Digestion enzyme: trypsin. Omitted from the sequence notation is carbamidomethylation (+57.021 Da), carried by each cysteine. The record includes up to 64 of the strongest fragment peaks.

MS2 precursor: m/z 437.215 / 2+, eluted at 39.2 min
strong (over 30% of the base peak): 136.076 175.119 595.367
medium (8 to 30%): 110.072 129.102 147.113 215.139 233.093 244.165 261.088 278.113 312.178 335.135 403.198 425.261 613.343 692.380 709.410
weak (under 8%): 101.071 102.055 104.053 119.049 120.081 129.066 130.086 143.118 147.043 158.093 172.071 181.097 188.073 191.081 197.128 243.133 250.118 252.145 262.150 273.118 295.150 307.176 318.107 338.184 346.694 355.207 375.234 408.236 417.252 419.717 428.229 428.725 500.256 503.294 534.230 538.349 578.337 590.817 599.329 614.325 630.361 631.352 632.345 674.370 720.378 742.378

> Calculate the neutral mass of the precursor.
The calculation (m/z − 1.00728) × 2 returns 872.415 Da.

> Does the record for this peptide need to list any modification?
None to report.

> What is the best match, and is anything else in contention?
MELNNPR
Reliability: almost certain, 98%

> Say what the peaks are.
175.12 y1 +R
500.26 y4 +NNP
613.34 y5 +L
307.18 y5++
742.38 y6 +E
261.09 b2 +ME
158.09 y1-NH3
233.09 a2
102.06 imm E
104.05 imm M
Looks chimeric with: YNGLIHR (2+, m/z 436.74): b2 278.11, y2 312.18, b3 335.14, y3 425.26, y4 538.35, y5 595.37, y6 709.41